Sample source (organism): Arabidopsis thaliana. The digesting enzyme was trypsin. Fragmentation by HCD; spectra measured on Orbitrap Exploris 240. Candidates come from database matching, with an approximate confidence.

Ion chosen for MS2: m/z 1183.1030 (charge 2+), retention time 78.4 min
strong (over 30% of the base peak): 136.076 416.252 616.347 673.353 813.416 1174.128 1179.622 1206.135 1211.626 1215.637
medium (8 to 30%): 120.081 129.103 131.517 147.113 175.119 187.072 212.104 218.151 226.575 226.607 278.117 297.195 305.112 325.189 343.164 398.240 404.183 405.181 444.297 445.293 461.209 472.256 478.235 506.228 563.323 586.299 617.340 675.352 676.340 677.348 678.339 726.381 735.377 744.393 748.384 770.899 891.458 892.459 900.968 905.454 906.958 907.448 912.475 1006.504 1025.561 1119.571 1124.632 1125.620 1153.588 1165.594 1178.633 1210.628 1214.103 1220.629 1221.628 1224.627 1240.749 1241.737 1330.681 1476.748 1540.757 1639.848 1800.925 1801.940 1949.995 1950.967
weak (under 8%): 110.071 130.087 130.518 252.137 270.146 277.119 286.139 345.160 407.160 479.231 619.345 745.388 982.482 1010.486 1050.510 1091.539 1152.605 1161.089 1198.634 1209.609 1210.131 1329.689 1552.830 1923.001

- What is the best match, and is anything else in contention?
  RTETPLDVLVC(+57.02)NAAVYFPTAK
Confidence: very likely, 90%
Other candidates: -

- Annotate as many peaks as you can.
  120.081 [immonium F]; 129.103 [y1-H2O]; 130.087 [y1-NH3]; 136.076 [immonium Y]; 147.113 [y1]; 218.151 [y2]; 252.137 [internal-PTA-H2O]; 270.146 [internal-PTA]; 398.240 [y4-H2O]; 416.252 [y4]; 563.323 [y5]; 726.381 [y6]; 735.377 [b13²⁺]; 770.899 [b14²⁺]; 813.416 [b7]; 912.475 [b8]; 1025.561 [b9]; 1124.632 [b10]; 1174.128 [precursor-H2O²⁺]; 1540.757 [b14]; 1552.830 [y14]; 1639.848 [b15]; 1949.995 [b17]

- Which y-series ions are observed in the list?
  y1, y2, y4, y5, y6 and y14.